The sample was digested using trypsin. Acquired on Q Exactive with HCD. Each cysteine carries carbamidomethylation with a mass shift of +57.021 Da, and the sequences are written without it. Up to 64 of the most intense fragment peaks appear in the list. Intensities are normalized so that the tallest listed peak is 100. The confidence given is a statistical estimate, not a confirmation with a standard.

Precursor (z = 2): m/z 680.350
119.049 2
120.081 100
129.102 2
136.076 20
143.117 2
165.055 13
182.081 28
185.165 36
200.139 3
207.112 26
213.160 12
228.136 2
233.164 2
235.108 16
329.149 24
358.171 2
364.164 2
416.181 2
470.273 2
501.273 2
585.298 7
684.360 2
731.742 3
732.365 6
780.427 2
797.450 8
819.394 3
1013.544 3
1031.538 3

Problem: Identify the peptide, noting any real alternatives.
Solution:
* LVDK[GG]NIFSFY (high)

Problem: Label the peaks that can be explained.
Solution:
120.081 immonium F
136.076 immonium Y
182.081 y1
185.165 a2
200.139 NI-CO internal
207.112 FS-CO internal
213.160 b2
228.136 NI internal
235.108 FS internal
329.149 y2
358.171 DK[GG] internal
416.181 y3
470.273 K[GG]NI internal
585.298 DK[GG]NI internal
684.360 b5
780.427 b6-NH3
797.450 b6
1013.544 b8-H2O
1031.538 b8

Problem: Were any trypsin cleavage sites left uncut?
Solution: Count: 0.

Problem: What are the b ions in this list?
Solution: b2, b5, b6 and b8.